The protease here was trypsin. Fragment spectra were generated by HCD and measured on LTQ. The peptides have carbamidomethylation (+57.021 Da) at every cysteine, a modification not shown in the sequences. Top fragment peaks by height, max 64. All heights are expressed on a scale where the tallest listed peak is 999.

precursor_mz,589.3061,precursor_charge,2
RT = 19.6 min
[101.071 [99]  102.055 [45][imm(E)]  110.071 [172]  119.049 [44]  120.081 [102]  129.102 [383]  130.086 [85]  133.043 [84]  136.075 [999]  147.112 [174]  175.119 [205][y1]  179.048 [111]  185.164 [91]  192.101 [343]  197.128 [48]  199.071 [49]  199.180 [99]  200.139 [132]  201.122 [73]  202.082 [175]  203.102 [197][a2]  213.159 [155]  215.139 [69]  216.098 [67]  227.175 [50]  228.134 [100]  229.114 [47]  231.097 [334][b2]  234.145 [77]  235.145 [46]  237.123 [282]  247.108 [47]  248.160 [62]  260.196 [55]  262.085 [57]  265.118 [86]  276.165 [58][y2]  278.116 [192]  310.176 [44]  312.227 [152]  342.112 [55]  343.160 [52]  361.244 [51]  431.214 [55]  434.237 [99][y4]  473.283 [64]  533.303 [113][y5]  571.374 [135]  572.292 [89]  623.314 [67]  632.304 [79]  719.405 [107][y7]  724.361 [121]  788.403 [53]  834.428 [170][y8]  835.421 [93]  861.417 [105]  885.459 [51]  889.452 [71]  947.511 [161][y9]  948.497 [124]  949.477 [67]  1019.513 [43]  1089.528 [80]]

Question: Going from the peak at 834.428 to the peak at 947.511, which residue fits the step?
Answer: Gap: 113.083 | Match: leucine or isoleucine (L/I) | Residue mass: 113.084

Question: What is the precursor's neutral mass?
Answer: 1176.598 Da, the result of (m/z minus 1.00728) times 2.

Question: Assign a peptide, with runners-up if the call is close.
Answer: TEIDSVVGTTR - 99%

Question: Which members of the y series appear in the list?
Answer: y1, y2, y4, y5, y7, y8 and y9.